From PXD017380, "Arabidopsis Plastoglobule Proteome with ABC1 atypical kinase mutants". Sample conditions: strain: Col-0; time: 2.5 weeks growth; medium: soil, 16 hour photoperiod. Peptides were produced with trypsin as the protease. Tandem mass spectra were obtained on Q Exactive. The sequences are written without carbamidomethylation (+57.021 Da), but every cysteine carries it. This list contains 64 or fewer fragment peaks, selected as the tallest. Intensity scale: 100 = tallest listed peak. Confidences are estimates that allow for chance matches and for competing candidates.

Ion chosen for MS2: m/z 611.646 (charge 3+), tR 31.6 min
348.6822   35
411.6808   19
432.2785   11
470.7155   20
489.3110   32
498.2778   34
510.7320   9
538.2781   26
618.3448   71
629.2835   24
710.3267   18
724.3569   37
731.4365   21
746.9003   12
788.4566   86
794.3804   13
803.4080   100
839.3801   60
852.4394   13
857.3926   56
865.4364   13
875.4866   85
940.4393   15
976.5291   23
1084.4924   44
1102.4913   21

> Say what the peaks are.
432.28 y4, 489.31 y5, 618.34 y6, 731.44 y7, 788.46 y8, 875.49 y9, 976.53 y10, 852.44 y16++, 857.39 b7, 1102.49 b10, 794.38 y15-NH3++, 538.28 b5-H2O, 724.36 b6-H2O, 839.38 b7-H2O, 940.44 b8-H2O, 470.72 b8-H2O++, 1084.49 b10-H2O

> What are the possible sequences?
* EVGRNWDTSGLEGTALK | 99%

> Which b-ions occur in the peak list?
b7 and b10.

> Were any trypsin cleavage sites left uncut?
Missed sites: 1, after R4.

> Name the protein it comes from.
Phosphoglucan, water dikinase, chloroplastic (GWD3, Q6ZY51), residues 235 to 251 (other genes whose proteins hold it: 4).

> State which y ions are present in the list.
y4, y5, y6, y7, y8, y9, y10 and y16.